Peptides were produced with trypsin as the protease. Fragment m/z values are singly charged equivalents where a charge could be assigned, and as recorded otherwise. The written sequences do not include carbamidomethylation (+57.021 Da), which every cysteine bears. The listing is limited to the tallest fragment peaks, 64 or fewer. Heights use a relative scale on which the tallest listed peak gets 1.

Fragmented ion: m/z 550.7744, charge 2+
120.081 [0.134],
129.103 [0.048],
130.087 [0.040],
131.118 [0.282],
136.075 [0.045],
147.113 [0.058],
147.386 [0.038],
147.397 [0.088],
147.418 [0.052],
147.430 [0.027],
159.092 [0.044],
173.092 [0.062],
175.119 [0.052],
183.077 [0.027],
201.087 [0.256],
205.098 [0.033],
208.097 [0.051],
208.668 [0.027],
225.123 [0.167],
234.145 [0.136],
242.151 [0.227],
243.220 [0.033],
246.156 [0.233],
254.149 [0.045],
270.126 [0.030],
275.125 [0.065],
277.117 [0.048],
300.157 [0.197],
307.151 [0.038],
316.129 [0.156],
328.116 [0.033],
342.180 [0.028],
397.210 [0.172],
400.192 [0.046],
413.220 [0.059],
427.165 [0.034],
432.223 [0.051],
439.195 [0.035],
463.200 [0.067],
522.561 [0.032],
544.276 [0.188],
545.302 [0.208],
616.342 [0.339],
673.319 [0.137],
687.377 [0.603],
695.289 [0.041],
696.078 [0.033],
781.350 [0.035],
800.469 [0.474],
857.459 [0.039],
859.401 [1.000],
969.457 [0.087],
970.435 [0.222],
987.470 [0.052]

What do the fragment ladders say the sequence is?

Precursor neutral mass is 1099.534 Da (m/z 550.7744, charge state 2+).

Reading from the C-terminal end, the y series starts at water plus a proton (19.018):
y1 147.113: +128.095 = K
y2 234.145: +87.032 = S
y3 397.210: +163.065 = Y
y4 544.276: +147.066 = F
y5 673.319: +129.043 = E
y6 859.401: +186.082 = W
y7 987.470: +128.069 = Q
Spacing between the final y ion and MH+: 113.07 = L/I

We match the spectrum to LQWEFYSK, calculated mass 1099.534 Da. Caveat: nothing in these steps tells L from I.

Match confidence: 0.99
Annotated peaks:
| m/z | ion |
|---|---|
| 120.081 | imm F |
| 129.103 | y1-H2O |
| 130.087 | y1-NH3 |
| 136.075 | imm Y |
| 147.113 | y1 |
| 159.092 | imm W |
| 225.123 | b2-NH3 |
| 234.145 | y2 |
| 242.151 | b2 |
| 277.117 | EF internal |
| 316.129 | WE internal |
| 397.210 | y3 |
| 463.200 | WEF internal |
| 544.276 | y4 |
| 673.319 | y5 |
| 859.401 | y6 |
| 969.457 | y7-H2O |
| 970.435 | y7-NH3 |
| 987.470 | y7 |